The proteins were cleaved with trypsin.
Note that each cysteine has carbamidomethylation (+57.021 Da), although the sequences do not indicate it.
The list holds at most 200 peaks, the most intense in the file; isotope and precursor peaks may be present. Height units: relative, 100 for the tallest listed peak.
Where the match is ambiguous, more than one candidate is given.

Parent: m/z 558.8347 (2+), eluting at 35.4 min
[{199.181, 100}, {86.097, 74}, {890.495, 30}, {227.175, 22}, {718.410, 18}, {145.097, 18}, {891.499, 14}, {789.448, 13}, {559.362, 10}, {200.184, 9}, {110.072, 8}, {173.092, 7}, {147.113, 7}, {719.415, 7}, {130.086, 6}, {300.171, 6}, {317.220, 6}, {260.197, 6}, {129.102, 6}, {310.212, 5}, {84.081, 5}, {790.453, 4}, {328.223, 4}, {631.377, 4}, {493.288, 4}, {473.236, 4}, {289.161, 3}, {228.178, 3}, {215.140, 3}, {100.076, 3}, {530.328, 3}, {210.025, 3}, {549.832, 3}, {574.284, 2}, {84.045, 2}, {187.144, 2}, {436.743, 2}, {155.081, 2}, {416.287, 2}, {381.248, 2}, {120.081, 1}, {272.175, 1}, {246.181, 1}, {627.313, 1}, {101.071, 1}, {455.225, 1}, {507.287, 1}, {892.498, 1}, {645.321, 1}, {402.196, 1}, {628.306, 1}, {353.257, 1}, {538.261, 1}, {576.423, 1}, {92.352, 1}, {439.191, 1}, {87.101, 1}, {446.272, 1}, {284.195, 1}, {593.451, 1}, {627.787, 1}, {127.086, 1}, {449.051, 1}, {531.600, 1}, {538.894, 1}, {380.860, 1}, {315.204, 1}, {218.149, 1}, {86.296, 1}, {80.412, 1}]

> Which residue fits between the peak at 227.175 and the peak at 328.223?
It works out to 101.048, which fits threonine (T) (residue mass 101.048).

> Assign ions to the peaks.
147.113 y1 +K, 246.181 y2 +V, 317.220 y3 +A, 416.287 y4 +V, 530.328 y5 +N, 631.377 y6 +T, 718.410 y7 +S, 789.448 y8 +A, 890.495 y9 +T, 227.175 b2 +LI, 328.223 b3 +T, 129.102 y1-18, 130.086 y1-17, 436.743 y9-18(2+), 493.288 y10-18(2+), 310.212 b3-18, 381.248 b4-18, 199.181 a2, 549.832 parent-18(2+), 145.097 internal TA-28, 155.081 internal TA-18, 173.092 internal TA, 187.144 internal IT-28, 215.140 internal IT, 402.196 internal STNV, 84.081 Imm-K-17, 86.097 Imm-L/I, 87.101 Imm-L/I isotope, 200.184 a2 isotope, 228.178 b2 isotope, 719.415 y7 isotope, 790.453 y8 isotope, 891.499 y9 isotope, 892.498 y9 2nd isotope

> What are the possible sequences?
LITASTNVAVK 0.99

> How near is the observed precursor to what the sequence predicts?
The m/z should be 558.8348 in theory, so the error is -0.2 ppm.

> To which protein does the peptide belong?
Vacuolating cytotoxin autotransporter (vacA, Q48247, Helicobacter pylori), residues 541 to 551 (other genes whose proteins hold it: 21).

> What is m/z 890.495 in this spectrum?
The signal at m/z 890.495 is annotated y9: the last 9 residues (TASTNVAVK), charge 1+.